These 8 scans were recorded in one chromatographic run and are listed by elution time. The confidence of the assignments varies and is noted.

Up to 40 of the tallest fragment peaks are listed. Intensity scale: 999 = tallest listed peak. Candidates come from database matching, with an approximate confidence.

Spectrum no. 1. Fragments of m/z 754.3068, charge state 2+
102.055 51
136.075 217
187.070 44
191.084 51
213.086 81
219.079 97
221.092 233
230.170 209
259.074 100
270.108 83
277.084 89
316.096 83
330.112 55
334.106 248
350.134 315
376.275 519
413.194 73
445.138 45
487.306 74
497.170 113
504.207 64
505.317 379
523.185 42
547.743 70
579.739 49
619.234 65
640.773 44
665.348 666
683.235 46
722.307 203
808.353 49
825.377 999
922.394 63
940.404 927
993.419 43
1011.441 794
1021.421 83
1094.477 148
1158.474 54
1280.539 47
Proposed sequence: YGEM(+15.99)ADC(+57.02)C(+57.02)EK(+229.16)
Match confidence: 99%
Mods: oxidation on M4, carbamidomethylation on C7, carbamidomethylation on C8 and a TMT 6/10/11-plex tag on K10
Protein: Albumin (ALB, P49064)
Matched peaks:
immonium E 102.06
immonium Y 136.08
internal-GE 187.07
internal-M(+15.99)A-CO 191.08
internal-M(+15.99)A 219.08
b2 221.09
intact tag 230.17
internal-EM(+15.99)-H2O 259.07
internal-EM(+15.99) 277.08
internal-GEM(+15.99)-H2O 316.10
internal-GEM(+15.99) 334.11
b3 350.13
y1 376.28
y2-H2O 487.31
b4 497.17
b5-CH4SO 504.21
y2 505.32
y7-CH4SO++ 547.74
y7++ 579.74
b6-CH4SO 619.23
y3 665.35
b6 683.24
p-CH4SO++ 722.31
y4-NH3 808.35
y4 825.38
y5-H2O 922.39
y5 940.40
y6 1011.44
y7-CH4SO 1094.48
y7 1158.47
y9-CH4SO 1280.54

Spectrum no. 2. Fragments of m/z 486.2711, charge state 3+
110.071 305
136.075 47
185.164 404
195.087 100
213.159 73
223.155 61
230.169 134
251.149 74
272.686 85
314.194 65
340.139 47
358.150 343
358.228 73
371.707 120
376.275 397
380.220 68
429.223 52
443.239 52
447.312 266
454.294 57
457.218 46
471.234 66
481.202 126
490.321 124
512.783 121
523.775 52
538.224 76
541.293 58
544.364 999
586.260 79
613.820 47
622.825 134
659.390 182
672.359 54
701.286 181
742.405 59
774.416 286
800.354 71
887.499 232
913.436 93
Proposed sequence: IVYGHLDDPAK(+229.16)
Match confidence: 99%
Mods: a TMT 6/10/11-plex tag on K11
Protein: Aconitate hydratase, mitochondrial (ACO2, A0ABI8ADN6)
Matched peaks:
immonium H 110.07
immonium Y 136.08
a2 185.16
internal-GH 195.09
b2 213.16
internal-HL-CO 223.16
intact tag 230.17
internal-HL 251.15
y3++ 272.69
internal-YGH 358.15
y1 376.28
y2 447.31
b8++ 457.22
internal-YGHL 471.23
internal-HLDD 481.20
y7++ 512.78
y8++ 541.29
y3 544.36
y9-H2O++ 613.82
y9++ 622.83
y4 659.39
y10++ 672.36
y5 774.42
y6 887.50
b8 913.44

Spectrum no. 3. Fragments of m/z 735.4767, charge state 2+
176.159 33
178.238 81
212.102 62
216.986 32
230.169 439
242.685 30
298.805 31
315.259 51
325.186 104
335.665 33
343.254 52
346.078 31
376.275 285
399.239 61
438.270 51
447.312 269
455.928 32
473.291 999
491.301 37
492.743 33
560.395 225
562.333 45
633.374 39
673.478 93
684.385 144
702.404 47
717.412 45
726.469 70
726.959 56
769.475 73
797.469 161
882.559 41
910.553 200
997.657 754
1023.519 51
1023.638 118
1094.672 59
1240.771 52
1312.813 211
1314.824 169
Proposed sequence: K(+229.16)DPNIIIAK(+229.16)
Match confidence: 85%
Not ruled out: (+229.16)-KDPNIIIAK(+229.16) (5%)
Mods: a TMT 6/10/11-plex tag on K1 and a TMT 6/10/11-plex tag on K9
Protein: Protein disulfide-isomerase (PDIA3, A0ABI8ACP4)
Matched peaks (best match):
internal-PN 212.10
intact tag 230.17
internal-PNI 325.19
y1 376.28
b5++ 399.24
internal-PNII 438.27
y2 447.31
b2 473.29
y3 560.40
y4 673.48
b4 684.39
p-H2O++ 726.47
p-NH3++ 726.96
a5 769.48
b5 797.47
a6 882.56
b6 910.55
y7 997.66
b7 1023.64
b8 1094.67

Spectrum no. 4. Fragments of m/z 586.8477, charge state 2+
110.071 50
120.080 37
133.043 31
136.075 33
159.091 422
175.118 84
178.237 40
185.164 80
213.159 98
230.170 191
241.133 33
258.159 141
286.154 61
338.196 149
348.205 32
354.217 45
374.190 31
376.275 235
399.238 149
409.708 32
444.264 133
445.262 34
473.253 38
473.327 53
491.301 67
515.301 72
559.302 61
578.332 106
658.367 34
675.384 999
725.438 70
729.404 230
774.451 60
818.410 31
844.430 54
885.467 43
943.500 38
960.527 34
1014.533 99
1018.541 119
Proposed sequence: LVWVPSDK(+229.16)
Match confidence: 99%
Mods: a TMT 6/10/11-plex tag on K8
Protein: Myosin-9 (MYH9, A0ABI7YXZ1)
Matched peaks:
immonium W 159.09
a2 185.16
b2 213.16
intact tag 230.17
internal-VW-CO 258.16
internal-VW 286.15
y4++ 338.20
y1 376.28
b3 399.24
y2 491.30
y3 578.33
y4 675.38
y5 774.45
y6-NH3 943.50
y6 960.53

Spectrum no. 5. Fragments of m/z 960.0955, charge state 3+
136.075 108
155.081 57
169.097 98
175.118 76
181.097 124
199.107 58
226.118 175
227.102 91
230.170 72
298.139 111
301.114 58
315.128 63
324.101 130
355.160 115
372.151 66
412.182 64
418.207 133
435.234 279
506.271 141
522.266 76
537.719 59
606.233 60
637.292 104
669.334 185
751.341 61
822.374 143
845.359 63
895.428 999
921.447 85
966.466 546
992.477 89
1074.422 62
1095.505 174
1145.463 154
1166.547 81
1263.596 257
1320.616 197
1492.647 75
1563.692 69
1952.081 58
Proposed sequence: YC(+57.02)PQGPAADGGAVAAGDGPAEAPEYAPYR
Match confidence: 99%
Mods: carbamidomethylation on C2
Protein: Calponin (CNN2, A0ABI8A920)
Matched peaks:
immonium Y 136.08
internal-GP 155.08
internal-PA 169.10
y1 175.12
internal-PE-CO 199.11
internal-PQ 226.12
internal-PE 227.10
internal-PAE 298.14
internal-ADGG 301.11
internal-AADG 315.13
b2 324.10
internal-PAAD 355.16
internal-PAADG 412.18
y3-NH3 418.21
y3 435.23
y4 506.27
internal-PQGPAA 522.27
b5 606.23
y5 669.33
b8 845.36
y7 895.43
y8 966.47
b11 1074.42
y9 1095.51
b12 1145.46
y10 1166.55
y11 1263.60
y12 1320.62
y15 1563.69

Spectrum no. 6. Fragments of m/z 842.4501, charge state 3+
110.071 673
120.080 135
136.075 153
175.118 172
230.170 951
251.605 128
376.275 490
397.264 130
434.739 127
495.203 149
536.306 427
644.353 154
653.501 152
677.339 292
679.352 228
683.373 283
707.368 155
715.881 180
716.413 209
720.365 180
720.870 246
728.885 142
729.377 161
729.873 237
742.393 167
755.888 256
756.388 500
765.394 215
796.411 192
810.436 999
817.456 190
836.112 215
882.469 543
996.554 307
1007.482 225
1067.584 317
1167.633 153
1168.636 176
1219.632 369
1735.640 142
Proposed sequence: (+229.16)-ISNTATSISDHTALAQFC(+57.02)K(+229.16) as its M+2 isotope
Match confidence: 99%
Mods: a TMT 6/10/11-plex tag on the N-terminus, carbamidomethylation on C18 and a TMT 6/10/11-plex tag on K19
Protein: Trifunctional purine biosynthetic protein adenosine-3 (GART, A0ABI7YY15)
Matched peaks:
immonium H 110.07
immonium F 120.08
intact tag 230.17
y1 376.28
y2 536.31
y3 683.37
b5 716.41
b12-H2O++ 720.37
b12-H2O++ iso1 720.87
b12++ 729.38
b12++ iso1 729.87
b13-H2O++ 755.89
b13-H2O++ iso1 756.39
b6 817.46
p-NH3+++ 836.11
y5 882.47
y8 1167.63
y8 iso1 1168.64
b10 1219.63

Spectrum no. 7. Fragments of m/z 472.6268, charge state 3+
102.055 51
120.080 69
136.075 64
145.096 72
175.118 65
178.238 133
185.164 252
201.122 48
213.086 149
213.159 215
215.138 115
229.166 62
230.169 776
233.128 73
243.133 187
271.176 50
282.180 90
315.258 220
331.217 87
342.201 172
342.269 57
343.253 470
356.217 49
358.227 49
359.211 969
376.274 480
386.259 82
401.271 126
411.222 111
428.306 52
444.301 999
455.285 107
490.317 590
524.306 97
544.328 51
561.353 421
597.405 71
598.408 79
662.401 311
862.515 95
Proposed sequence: VLELVSITANK(+229.16)
Match confidence: 99%
Mods: a TMT 6/10/11-plex tag on K11
Protein: Serine hydroxymethyltransferase (SHMT2, A0ABI7YGU1)
Matched peaks:
immonium E 102.06
a2 185.16
b2 213.16
intact tag 230.17
b3 342.20
internal-LEL 356.22
y1 376.27
b4 455.29
y2 490.32
y3-NH3 544.33
y3 561.35
y4 662.40
y6 862.52

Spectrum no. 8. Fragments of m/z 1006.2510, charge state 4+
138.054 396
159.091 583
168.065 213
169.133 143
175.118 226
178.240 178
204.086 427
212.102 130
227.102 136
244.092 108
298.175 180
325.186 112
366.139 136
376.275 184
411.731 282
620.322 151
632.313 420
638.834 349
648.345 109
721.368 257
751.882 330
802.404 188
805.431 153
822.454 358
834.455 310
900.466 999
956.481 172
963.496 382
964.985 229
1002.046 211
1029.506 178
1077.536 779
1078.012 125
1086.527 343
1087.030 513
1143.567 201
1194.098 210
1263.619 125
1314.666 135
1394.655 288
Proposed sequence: (+229.16)-DFQTLENWMLQTLNEEPVTPEPEVEPPRAPER as its M+1 isotope
Match confidence: 60%
Not ruled out: (+229.16)-DFQTLENWMLQTLN(+0.98)EEPVTPEPEVEPPRAPER (25%)
Protein: protein disulfide-isomerase (TXNDC5, A0ABI7XHH0)
Matched peaks (best match):
immonium W 159.09
y1 175.12
internal-EP 227.10
internal-EN 244.09
internal-PVT 298.18
y7++ 411.73
b3 620.32
y11++ 638.83
internal-PPRAPE 648.35
b4 721.37
y13++ 751.88
y14++ 802.40
y7-NH3 805.43
y7 822.45
b5 834.46
y16++ 900.47
y17-NH3++ 956.48
b6 963.50
y17++ 964.99
y18++ 1029.51
b7 1077.54
y19-NH3++ 1078.01
y19++ 1086.53
y19++ iso1 1087.03
b8 1263.62
b9 1394.66

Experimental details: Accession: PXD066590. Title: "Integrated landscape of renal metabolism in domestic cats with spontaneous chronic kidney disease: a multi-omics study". Source organism: Felis catus. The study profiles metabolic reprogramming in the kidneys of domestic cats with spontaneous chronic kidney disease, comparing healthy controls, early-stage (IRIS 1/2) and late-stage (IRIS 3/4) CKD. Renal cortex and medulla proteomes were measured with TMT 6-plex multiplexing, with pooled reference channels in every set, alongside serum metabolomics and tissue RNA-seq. Tissue bead-beaten in RIPA, spiked with beta-lactoglobulin, reduced, alkylated, acetone precipitated, trypsin/Lys-C digested, TMT 6-plex labelled, pooled, RP and SCX cleaned; nanoLC-MS/MS on Orbitrap Fusion Lumos, three injections per TMT set. The peptides result from digestion with trypsin. Acquired on Orbitrap Fusion Lumos.